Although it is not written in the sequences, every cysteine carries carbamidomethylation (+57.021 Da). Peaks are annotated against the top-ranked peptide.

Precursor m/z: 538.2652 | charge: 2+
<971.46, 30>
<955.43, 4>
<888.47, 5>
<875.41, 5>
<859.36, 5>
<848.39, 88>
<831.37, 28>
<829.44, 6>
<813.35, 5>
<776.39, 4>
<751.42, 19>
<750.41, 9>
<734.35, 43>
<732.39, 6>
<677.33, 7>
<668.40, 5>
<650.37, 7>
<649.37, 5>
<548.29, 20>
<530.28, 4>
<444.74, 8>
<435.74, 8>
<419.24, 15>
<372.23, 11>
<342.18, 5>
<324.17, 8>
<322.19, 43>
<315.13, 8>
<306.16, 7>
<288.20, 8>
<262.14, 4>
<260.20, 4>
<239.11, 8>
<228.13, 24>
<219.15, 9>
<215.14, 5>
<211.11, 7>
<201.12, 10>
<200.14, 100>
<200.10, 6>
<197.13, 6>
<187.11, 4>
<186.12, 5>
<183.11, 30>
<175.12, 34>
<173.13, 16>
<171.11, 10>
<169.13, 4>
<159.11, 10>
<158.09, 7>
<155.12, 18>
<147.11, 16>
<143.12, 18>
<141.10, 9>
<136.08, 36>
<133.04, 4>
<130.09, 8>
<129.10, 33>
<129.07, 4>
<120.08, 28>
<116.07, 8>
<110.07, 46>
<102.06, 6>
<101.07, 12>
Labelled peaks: y1 = 175.12 | y2 = 288.20 | y3 = 419.24 | y4 = 548.29 | y5 = 677.33 | y6 = 734.35 | y7 = 848.39 | b2 = 228.13 | b3 = 342.18 | y1-NH3 = 158.09 | y4-H2O = 530.28 | y7-NH3 = 831.37 | b2-NH3 = 211.11 | b3-H2O = 324.17 | a2 = 200.14 | imm. E = 102.06
Proposed sequence: NLNGEEMLR [99%]
Formula: C43H74N14O16S
Matched intensity: 41%
Cleavages seen: 7 of 8
Protein match: Aminopeptidase N-like (LOC116293747, A0A6P8HWU7)
Order taken from the database: N1-L2

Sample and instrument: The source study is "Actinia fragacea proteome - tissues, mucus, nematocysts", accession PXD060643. In terms of species, the sample is from Actinia fragacea. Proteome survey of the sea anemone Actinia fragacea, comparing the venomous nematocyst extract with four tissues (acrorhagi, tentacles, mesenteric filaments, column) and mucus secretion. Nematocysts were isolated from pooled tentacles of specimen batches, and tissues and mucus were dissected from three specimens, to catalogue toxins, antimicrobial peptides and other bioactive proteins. Digested with trypsin. The instrument in this experiment was Q Exactive HF; ions were fragmented by HCD.